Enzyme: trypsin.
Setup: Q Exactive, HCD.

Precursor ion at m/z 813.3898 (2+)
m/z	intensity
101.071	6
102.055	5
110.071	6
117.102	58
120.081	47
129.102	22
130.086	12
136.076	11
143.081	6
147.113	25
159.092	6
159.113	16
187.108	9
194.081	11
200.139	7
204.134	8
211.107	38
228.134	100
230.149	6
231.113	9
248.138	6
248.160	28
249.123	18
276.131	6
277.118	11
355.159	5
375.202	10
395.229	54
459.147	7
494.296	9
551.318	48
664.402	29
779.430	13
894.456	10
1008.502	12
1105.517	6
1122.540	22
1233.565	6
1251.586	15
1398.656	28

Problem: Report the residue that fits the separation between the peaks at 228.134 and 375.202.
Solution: The spacing of 147.068 matches phenylalanine (F), whose residue mass is 147.068.

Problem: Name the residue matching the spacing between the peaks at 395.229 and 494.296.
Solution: The step is 99.067; valine (V) has residue mass 99.068 and matches it.

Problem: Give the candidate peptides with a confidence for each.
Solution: VQFENNDDIGVFTK (90%)

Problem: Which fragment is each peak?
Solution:
* 147.113 = y_1 +K
* 248.160 = y_2 +T
* 395.229 = y_3 +F
* 494.296 = y_4 +V
* 551.318 = y_5 +G
* 664.402 = y_6 +I
* 779.430 = y_7 +D
* 894.456 = y_8 +D
* 1008.502 = y_9 +N
* 1122.540 = y_10 +N
* 1251.586 = y_11 +E
* 1398.656 = y_12 +F
* 228.134 = b_2 +VQ
* 375.202 = b_3 +F
* 129.102 = y_1-H2O
* 130.086 = y_1-NH3
* 230.149 = y_2-H2O
* 1105.517 = y_10-NH3
* 1233.565 = y_11-H2O
* 211.107 = b_2-NH3
* 200.139 = a_2
* 231.113 = int FT-H2O
* 249.123 = int FT
* 277.118 = int FE
* 459.147 = int NNDD
* 101.071 = imm Q
* 102.055 = imm E
* 120.081 = imm F